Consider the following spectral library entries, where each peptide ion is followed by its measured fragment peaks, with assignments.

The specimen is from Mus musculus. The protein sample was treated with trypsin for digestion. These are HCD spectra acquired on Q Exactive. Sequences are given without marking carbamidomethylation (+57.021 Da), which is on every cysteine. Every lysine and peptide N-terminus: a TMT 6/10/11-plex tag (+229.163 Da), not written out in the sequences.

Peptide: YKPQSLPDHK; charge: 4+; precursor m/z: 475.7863
110.071,"730" [immonium H]
115.087,"55"
153.102,"82"
156.076,"62"
175.119,"80"
181.097,"98"
185.636,"47"
188.160,"40"
199.633,"39"
213.087,"67" [int(PD)]
226.118,"78" [int(PQ)]
230.170,"732" [intact tag]
245.095,"54"
248.180,"687"
257.171,"420" [y2++]
273.212,"78"
301.207,"609"
314.684,"103" [y3++]
350.145,"54" [int(PDH)]
354.205,"122" [y4-H2O++]
361.751,"112"
363.210,"136" [y4++]
375.749,"520" [b2++]
376.275,"580" [y1]
393.233,"58" [b1]
398.260,"256"
404.871,"66"
424.276,"47" [b3++]
426.203,"50"
432.789,"155"
443.757,"63"
452.236,"163"
483.349,"349"
488.304,"533" [b4++]
492.306,"44"
506.303,"51"
507.752,"39"
509.826,"51"
510.340,"41"
511.344,"999"
513.334,"437" [y2]
516.758,"123"
517.823,"367"
522.815,"196" [b5-H2O++]
531.320,"44"
531.820,"660" [b5++]
545.268,"99"
558.276,"236"
574.365,"251"
588.362,"136" [b6++]
590.276,"48"
593.366,"46"
596.433,"47"
598.290,"54"
606.802,"671"
624.427,"67"
628.361,"116" [y3]
638.802,"117"
694.402,"120" [b8++]
725.413,"191" [y4]
750.488,"40" [b2]
766.404,"43"
965.424,"96"
1055.469,"48"
Chance of being right: 0.99